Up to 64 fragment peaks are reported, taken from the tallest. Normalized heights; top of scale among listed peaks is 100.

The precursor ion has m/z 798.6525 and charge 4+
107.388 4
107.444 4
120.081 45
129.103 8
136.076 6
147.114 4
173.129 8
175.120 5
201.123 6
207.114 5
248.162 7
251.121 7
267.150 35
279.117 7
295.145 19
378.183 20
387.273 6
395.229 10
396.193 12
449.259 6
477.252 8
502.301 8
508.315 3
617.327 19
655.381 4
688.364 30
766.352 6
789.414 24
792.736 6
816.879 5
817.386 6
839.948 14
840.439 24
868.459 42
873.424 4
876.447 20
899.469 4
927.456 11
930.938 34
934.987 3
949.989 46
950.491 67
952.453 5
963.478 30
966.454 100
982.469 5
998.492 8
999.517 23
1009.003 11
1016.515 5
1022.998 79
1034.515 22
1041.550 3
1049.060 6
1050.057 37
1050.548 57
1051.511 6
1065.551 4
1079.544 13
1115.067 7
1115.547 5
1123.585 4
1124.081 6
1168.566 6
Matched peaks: y1 +R = 175.120 | y3 +VL = 387.273 | y4 +D = 502.301 | y5 +D = 617.327 | y6 +A = 688.364 | y7 +T = 789.414 | y8 +S = 876.447 | y9 +S = 963.478 | y10 +A = 1034.515 | b8 = 982.469 | b12^2 = 766.352 | b13^2 +T = 816.879 | b14^2 +L = 873.424 | b15^2 +D = 930.938 | b16^2 +A = 966.454 | b17^2 +L = 1022.998 | b18^2 +I = 1079.544 | b19^2 +A = 1115.067 | y10-H2O = 1016.515 | a2 = 207.114 | imm F = 120.081 | imm Y = 136.076 | b13^2 isotope = 817.386
Plausible peptides:
#1 SFYDELARWPHETLDALIASSTADDVLR 99%
Elemental formula: C142H215N37O47; Monoisotopic mass: 3190.5571 Da; Bonds covered: 16 of 27; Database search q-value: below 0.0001
Likely co-fragmented peptide: FFTVYGPWGRPDMALFLFTK (3+, m/z 798.42): y1 = 147.114 | y2 = 248.162 | b2 = 295.145 | y3 = 395.229 | b3 = 396.193 | y4 = 508.315 | y5 = 655.381

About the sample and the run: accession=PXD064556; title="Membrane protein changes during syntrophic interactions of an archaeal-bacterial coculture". Species in the dataset: Nitratidesulfovibrio vulgaris str. Hildenborough and Methanococcus maripaludis S2. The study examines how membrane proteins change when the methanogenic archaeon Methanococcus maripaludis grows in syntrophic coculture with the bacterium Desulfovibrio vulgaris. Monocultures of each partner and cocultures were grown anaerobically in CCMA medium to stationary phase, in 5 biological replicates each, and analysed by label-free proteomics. Experimental condition: material: whole cells; medium: CCMA medium, anaerobic, 37 °C; time: stationary phase. Digest: trypsin. The peptide ions were fragmented by HCD; the mass spectrometer was Orbitrap Exploris 480.